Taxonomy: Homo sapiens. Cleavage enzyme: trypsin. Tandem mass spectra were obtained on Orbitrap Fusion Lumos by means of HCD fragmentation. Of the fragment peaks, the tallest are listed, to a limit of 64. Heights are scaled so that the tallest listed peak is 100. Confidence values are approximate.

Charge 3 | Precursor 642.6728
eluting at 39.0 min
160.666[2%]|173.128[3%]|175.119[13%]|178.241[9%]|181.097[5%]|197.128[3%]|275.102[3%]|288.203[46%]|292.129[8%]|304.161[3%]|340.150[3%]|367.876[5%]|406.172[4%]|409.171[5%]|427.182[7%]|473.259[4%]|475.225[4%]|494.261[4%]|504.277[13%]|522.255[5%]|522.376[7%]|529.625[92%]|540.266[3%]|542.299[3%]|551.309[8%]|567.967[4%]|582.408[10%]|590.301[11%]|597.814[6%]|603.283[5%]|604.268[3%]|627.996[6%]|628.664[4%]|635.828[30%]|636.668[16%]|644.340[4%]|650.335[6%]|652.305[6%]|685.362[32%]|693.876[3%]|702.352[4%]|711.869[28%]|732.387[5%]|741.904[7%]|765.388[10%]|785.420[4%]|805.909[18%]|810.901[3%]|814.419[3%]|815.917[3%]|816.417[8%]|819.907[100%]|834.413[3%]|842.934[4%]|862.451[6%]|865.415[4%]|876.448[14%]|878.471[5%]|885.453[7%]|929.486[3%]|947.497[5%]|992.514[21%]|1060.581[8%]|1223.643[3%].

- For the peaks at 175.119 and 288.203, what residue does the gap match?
  The peaks are 113.084 apart, matching leucine or isoleucine (L/I) with residue mass 113.084.

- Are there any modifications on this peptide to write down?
  Yes, report cyclisation to pyroglutamate on the N-terminus.

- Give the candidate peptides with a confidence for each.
  [-17.0265]-QLDSIVGERGRLDSELR
Confidence in the match: 99%
Alternatives: none close

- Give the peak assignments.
  b15^2 (819.907) | y14^3 (529.625) | y2 (288.203) | y12-17^2 (685.362) | y11-17^2 (635.828) | b13^2 (711.869) | prec-18^3 (636.668) | b16^2 (876.448) | y4 (504.277) | y1 (175.119) | y9^2 (551.309) | b4 (427.182) | y13-17^2 (741.904) | b11^2 (597.814) | b5-18 (522.255) | y6 (732.387) | b4-18 (409.171) | y11^2 (644.340) | y8^2 (473.259) | y14-17^2 (785.420) | y15-17^2 (842.934) | y15^3 (567.967) | b5 (540.266) | y12^2 (693.876) | y9-18^2 (542.299) | b15-18^2 (810.901) | a2 (197.128) | b3 (340.150)
Likely also present: YQNLLNEFSR [z=2] - b2 (292.129) | b3 (406.172) | y5 (652.305) | y6 (765.388) | y7 (878.471) | y8 (992.514)